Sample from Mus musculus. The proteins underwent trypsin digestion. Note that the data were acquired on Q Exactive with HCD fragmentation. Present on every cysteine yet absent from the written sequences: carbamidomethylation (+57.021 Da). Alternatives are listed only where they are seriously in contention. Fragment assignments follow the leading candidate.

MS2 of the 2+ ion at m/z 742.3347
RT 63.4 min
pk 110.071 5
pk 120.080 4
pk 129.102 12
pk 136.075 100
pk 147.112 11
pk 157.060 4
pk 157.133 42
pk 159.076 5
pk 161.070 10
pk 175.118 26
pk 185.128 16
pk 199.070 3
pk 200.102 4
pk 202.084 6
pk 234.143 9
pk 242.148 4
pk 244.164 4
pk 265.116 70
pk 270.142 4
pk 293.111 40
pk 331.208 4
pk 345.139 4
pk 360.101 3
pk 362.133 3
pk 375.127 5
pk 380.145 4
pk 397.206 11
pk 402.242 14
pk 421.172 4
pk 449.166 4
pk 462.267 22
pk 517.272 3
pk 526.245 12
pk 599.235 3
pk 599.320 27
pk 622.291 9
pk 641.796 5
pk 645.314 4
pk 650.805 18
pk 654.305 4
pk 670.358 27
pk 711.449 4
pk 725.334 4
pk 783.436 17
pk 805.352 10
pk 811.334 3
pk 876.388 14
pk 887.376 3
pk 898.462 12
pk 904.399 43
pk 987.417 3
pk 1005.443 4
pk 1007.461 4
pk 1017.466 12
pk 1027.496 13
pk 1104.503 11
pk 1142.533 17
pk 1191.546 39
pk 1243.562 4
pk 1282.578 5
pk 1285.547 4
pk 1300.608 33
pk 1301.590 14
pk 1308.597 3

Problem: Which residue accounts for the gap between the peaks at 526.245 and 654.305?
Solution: A difference of 128.060 is observed; it matches glutamine (Q), residue mass 128.059.

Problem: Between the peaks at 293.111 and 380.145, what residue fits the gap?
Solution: Subtraction gives 87.034, which matches the residue mass of serine (S) (87.032).

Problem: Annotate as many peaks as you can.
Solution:
imm(Y): 136.075
a2: 265.116
y7: 904.399
b2: 293.111
y10: 1191.546
y1-18: 129.102
y4: 526.245
y1: 147.112
y9: 1104.503
y3: 397.206
y2: 234.143
b3: 380.145
int(SQE): 345.139
b4-18: 449.166
int(QEY): 421.172
y5: 654.305
b3-18: 362.133
y7-17: 887.376

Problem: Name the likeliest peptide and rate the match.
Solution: YESSLYSQEYSK
Certainty: near certain, 99%

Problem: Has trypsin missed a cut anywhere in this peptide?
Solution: None.

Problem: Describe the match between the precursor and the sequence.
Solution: The calculated m/z is 742.3330, so the error is +2.3 ppm.